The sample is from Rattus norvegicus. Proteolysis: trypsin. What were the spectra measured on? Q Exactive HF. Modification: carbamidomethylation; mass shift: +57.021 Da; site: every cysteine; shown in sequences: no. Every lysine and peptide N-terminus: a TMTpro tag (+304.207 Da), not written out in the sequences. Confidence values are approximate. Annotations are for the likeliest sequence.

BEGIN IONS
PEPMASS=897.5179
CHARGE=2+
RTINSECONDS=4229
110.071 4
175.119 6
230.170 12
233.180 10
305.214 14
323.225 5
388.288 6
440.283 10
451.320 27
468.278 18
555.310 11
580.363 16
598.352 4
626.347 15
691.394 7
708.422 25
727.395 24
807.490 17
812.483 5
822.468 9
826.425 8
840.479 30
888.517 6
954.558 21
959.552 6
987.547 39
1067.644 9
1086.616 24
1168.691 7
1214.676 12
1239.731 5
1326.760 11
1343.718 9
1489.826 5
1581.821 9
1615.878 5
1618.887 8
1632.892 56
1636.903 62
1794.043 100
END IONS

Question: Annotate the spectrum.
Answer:
mz,ion
451.320,y1 +K
580.363,y2 +E
708.422,y3 +Q
807.490,y4 +V
954.558,y5 +F
1067.644,y6 +L
1168.691,y7 +T
1239.731,y8 +A
1326.760,y9 +S
468.278,b1 +Y
555.310,b2 +S
626.347,b3 +A
727.395,b4 +T
840.479,b5 +L
987.547,b6 +F
1086.616,b7 +V
1214.676,b8 +Q
1343.718,b9 +E
691.394,y3-NH3
822.468,b5-H2O
440.283,a1
598.352,a3
812.483,a5
959.552,a6
888.517,precursor-H2O++
305.214,intact tag

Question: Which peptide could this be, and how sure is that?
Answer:
1. YSATLFVQEK - 99%

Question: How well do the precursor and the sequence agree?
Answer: -0.4 ppm, based on a calculated m/z of 897.5183.